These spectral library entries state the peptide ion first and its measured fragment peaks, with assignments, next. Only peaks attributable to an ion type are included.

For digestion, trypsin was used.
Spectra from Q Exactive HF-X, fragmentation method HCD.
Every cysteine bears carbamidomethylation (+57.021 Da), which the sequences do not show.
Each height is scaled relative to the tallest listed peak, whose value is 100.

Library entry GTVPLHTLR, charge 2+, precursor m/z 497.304
110.0732 <7.8> (Imm-H)
131.0834 <6.3> (a2)
141.0677 <4.6> (b2-H2O)
159.0788 <12.4> (b2)
175.1216 <9.2> (y1)
183.1519 <15.4> (internal PL-CO)
211.1471 <7.0> (internal PL)
240.1376 <23.0> (b3-H2O)
263.6622 <18.1> (y4^2)
288.2071 <12.6> (y2)
320.2055 <6.8> (y5^2)
359.7267 <8.3> (y6-H2O^2)
368.7319 <73.5> (y6^2)
389.2563 <10.8> (y3)
418.2673 <7.3> (y7^2)
526.3172 <30.6> (y4)
639.4023 <12.8> (y5)
719.4322 <3.9> (y6-NH3)
736.4565 <100.0> (y6)
835.5271 <4.0> (y7)
Confidence in the match: 99%

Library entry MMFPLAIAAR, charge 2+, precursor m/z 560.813
104.0547 <10.7> (Imm-M)
120.0828 <28.8> (Imm-F)
175.1216 <6.0> (y1)
183.1520 <10.0> (internal PL-CO)
211.1471 <7.2> (internal PL)
217.1371 <4.3> (internal FP-CO)
235.0966 <51.0> (a2)
245.1319 <4.3> (internal FP)
263.0919 <51.4> (b2)
282.1853 <5.3> (internal PLA)
317.1976 <5.3> (y3)
356.2343 <31.0> (y7^2)
410.1627 <6.8> (b3)
429.7703 <11.6> (y8^2)
430.2812 <12.3> (y4)
501.3216 <25.8> (y5)
614.4074 <19.2> (y6)
711.4616 <100.0> (y7)
858.5316 <32.6> (y8)
989.5754 <7.4> (y9)
Confidence in the match: 99%

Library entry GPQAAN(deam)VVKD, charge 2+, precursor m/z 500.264
101.0728 <78.9> (Imm-Q)
127.0886 <100.0> (a2)
155.0838 <70.0> (b2)
262.1435 <88.5> (y2)
283.1444 <27.6> (b3)
354.1822 <20.2> (b4)
361.2137 <35.5> (y3)
460.2849 <19.0> (y4)
471.7563 <18.7> (y9^2)
575.3124 <29.9> (y5)
629.3293 <36.3> (y6-NH3)
646.3506 <33.8> (y6)
717.3905 <47.1> (y7)
828.4244 <38.0> (y8-NH3)
845.4483 <18.5> (y8)
Confidence in the match: 99%